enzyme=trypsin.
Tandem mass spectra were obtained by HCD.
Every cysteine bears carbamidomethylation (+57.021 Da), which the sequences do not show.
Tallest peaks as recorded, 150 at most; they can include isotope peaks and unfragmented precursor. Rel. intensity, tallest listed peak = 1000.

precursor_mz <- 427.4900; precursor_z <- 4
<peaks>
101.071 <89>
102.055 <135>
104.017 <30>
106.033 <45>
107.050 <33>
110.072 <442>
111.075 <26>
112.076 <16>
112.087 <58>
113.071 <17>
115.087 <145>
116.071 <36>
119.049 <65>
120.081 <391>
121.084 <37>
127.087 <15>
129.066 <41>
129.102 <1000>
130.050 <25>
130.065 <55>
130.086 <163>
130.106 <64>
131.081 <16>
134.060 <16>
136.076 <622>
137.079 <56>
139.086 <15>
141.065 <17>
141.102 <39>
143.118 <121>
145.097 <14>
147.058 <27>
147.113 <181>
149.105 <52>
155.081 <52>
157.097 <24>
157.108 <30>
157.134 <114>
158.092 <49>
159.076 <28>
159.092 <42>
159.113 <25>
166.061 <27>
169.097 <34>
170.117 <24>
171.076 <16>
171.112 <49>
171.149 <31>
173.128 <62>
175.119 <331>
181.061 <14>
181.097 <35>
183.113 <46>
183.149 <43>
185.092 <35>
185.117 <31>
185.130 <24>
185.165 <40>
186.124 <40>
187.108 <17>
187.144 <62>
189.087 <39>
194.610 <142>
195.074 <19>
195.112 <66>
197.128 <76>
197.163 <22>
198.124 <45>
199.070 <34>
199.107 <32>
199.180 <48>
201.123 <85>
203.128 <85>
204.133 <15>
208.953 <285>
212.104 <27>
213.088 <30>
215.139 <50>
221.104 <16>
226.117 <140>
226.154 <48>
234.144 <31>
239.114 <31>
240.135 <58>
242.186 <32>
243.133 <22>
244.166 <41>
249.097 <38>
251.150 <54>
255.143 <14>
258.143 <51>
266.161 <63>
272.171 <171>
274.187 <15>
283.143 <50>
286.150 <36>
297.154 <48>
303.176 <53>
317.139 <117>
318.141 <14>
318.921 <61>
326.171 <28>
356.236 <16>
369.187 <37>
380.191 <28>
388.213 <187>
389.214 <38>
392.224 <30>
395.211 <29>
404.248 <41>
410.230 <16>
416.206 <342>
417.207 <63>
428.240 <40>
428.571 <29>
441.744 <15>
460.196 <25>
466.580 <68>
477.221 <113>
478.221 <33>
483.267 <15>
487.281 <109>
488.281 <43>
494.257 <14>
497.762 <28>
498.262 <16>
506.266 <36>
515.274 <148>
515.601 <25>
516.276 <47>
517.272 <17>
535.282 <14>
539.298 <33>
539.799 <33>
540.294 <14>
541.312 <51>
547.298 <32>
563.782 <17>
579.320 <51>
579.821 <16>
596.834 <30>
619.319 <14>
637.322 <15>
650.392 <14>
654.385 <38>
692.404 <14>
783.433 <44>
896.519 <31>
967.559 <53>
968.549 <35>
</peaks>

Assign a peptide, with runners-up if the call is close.
RCVVPQAIELHKEK, probability 0.99

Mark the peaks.
y1 (147.113); y3 (404.248); y4 (541.312); y5 (654.385); y6 (783.433); y6++ (392.224); y7 (896.519); y8 (967.559); y10++ (596.834); b2 (317.139); b2++ (159.076); b3 (416.206); b4 (515.274); b4++ (258.143); y1-H2O (129.102); y1-NH3 (130.086); y9-H2O++ (539.298); a3 (388.213); a4 (487.281); int(PQA) (297.154); int(ELH) (380.191); immonium Q (101.071); immonium E (102.055); immonium H (110.072); immonium R-NH3 (112.087); immonium H isotope (111.075); b2 isotope (318.141); a3 isotope (389.214); b3 isotope (417.207); a4 isotope (488.281); b4 isotope (516.276); y9-H2O++ isotope (539.799)

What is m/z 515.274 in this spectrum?
The annotation at m/z 515.274 is b4, which stands for the first 4 residues (RCVV), charge 1+.

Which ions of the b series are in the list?
b2, b3 and b4.

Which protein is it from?
Secretion-regulating guanine nucleotide exchange factor (SERGEF, Q9UGK8), residues 141 to 154.

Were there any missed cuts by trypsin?
missed=2; after R1 and K12.